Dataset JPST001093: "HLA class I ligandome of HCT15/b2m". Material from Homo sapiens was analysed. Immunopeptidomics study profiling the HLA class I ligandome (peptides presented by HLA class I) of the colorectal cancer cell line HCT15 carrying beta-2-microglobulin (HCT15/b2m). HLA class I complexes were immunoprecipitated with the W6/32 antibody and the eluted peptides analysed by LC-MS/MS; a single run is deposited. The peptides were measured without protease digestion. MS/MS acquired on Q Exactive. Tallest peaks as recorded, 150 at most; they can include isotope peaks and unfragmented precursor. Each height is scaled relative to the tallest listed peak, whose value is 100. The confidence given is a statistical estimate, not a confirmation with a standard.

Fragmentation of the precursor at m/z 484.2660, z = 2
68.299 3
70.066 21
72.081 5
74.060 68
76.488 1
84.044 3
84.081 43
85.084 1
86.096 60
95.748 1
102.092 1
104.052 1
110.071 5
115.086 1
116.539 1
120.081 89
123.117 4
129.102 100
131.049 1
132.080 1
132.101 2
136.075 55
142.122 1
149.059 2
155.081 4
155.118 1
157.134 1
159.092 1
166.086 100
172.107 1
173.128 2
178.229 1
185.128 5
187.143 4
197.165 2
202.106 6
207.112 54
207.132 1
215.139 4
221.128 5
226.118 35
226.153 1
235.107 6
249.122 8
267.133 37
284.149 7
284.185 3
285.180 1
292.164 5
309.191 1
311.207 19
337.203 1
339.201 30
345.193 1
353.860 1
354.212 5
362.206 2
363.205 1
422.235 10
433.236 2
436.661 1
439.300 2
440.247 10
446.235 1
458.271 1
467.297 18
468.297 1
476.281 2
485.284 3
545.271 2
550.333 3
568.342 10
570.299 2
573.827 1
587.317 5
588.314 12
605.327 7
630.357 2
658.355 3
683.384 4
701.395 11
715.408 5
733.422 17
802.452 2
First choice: AYKPGALTF
How sure: 99%
Close rivals: none close
Modifications: none
Calculated monoisotopic mass: 966.5175 Da
Error: -0.0 ppm
Share of listed intensity explained: 75%
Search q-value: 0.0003
Source protein: Ferroptosis suppressor protein 1 (AIFM2, Q9BRQ8)
Residues: 320-328
Species: Homo sapiens
Peak assignments: {"166.086": "y1", "120.081": "Imm-F", "74.060": "Imm-T", "86.096": "Imm-L/I", "136.075": "Imm-Y", "207.112": "a2", "84.081": "Imm-K-NH3", "267.133": "y2", "226.118": "internal PGA", "339.201": "internal PGAL", "70.066": "Imm-P", "733.422": "y7", "588.314": "b6", "701.395": "b7", "440.247": "internal PGALT", "249.122": "y2-H2O", "605.327": "y6", "235.107": "b2", "587.317": "y6-H2O", "185.128": "internal AL", "354.212": "internal KPGA", "715.408": "y7-H2O", "292.164": "internal YK", "155.081": "internal PG", "215.139": "internal LT", "683.384": "b7-H2O", "187.143": "internal LT-CO", "362.206": "y3-H2O", "570.299": "b6-H2O", "446.235": "internal YKPG", "363.205": "b3", "345.193": "b3-H2O", "157.134": "internal AL-CO", "226.153": "internal KP", "85.084": "Imm-K-NH3 13C"}